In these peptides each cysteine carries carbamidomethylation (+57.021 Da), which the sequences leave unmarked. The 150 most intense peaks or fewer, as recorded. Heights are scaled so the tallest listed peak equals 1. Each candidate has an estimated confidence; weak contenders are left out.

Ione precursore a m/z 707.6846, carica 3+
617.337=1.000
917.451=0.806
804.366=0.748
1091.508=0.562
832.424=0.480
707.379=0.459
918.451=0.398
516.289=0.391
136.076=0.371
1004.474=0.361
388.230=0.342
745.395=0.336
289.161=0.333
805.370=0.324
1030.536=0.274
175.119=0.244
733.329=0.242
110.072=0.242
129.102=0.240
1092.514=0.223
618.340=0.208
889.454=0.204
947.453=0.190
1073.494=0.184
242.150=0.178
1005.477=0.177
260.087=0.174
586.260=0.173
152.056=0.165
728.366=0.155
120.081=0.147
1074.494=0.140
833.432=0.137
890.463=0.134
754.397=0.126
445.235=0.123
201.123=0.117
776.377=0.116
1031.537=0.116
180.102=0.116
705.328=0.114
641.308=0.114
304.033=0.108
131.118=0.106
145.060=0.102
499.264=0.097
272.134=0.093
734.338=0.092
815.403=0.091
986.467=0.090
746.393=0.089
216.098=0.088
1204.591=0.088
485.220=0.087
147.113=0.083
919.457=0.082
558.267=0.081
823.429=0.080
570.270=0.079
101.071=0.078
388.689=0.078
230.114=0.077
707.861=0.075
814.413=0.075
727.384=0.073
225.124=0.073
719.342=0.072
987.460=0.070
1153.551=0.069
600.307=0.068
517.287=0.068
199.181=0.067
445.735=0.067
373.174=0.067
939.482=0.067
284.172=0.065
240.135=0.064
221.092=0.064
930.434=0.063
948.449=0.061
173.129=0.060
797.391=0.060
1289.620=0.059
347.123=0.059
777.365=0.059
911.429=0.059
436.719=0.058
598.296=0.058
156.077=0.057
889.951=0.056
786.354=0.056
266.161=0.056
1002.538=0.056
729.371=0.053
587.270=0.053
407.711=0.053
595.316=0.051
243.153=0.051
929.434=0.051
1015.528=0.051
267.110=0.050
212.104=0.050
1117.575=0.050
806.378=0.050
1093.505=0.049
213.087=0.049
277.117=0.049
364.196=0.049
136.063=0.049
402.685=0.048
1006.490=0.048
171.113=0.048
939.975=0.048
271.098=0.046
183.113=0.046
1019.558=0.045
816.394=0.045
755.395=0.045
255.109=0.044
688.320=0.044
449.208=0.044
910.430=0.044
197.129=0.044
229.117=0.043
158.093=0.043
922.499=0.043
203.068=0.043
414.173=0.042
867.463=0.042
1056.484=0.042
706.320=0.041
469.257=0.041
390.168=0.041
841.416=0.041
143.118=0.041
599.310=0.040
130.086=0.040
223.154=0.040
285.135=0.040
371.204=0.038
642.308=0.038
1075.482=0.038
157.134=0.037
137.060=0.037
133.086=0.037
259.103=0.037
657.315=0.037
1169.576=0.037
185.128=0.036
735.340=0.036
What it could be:
- YGVEHFAILSGDSQTQVNR	99%
PTMs: none | Chemical formula: C92H141N27O31 | Theoretical neutral mass: 2120.0287 Da | Precursor mass error: +1.5 ppm | Cleavages seen: 16 of 18 | Neutral mass: 2120.032 Da
Matched peaks:
  175.119 y1
  289.161 y2
  388.230 y3
  516.289 y4
  617.337 y5
  745.395 y6
  832.424 y7
  947.453 y8
  1004.474 y9
  1091.508 y10
  1204.591 y11
  221.092 b2
  449.208 b4
  586.260 b5
  733.329 b6
  804.366 b7
  402.685 b7++
  917.451 b8
  1030.536 b9
  1117.575 b10
  1289.620 b12
  158.093 y1-NH3
  272.134 y2-NH3
  371.204 y3-NH3
  499.264 y4-NH3
  600.307 y5-NH3
  727.384 y6-H2O
  728.366 y6-NH3
  364.196 y6-H2O++
  814.413 y7-H2O
  815.403 y7-NH3
  407.711 y7-H2O++
  930.434 y8-NH3
  986.467 y9-H2O
  1073.494 y10-H2O
  786.354 b7-H2O
  558.267 a5
  776.377 a7
  889.454 a8
  1002.538 a9
  145.060 internal-SG
  157.134 internal-AI-CO
  173.129 internal-LS-CO
  183.113 internal-LS-H2O
  185.128 internal-AI
  201.123 internal-LS
  203.068 internal-DS
  212.104 internal-QT-H2O
  216.098 internal-SQ
  229.117 internal-VE
  230.114 internal-QT
  260.087 internal-SGD
  267.110 internal-EH
  285.135 internal-HF
  373.174 internal-LSGD
  469.257 internal-HFAI
  101.071 imm Q
  110.072 imm H
  120.081 imm F
  136.076 imm Y
  618.340 y5 M+1
  729.371 y6-NH3 M+1
  734.338 b6 M+1
  735.340 b6 M+2
  746.393 y6 M+1
  805.370 b7 M+1
  806.378 b7 M+2
  833.432 y7 M+1
  890.463 a8 M+1
  918.451 b8 M+1
  919.457 b8 M+2
  948.449 y8 M+1
  1005.477 y9 M+1
  1031.537 b9 M+1
  1074.494 y10-H2O M+1
  1092.514 y10 M+1

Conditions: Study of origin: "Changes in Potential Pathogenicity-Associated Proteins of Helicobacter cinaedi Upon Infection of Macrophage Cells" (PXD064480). The sample is from Helicobacter cinaedi CCUG 18818 = ATCC BAA-847. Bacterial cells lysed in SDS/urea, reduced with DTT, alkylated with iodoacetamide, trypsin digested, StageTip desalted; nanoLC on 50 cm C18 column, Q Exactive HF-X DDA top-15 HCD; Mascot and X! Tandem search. Experimental condition: strain: ATCC BAA-847. Cleaved with trypsin.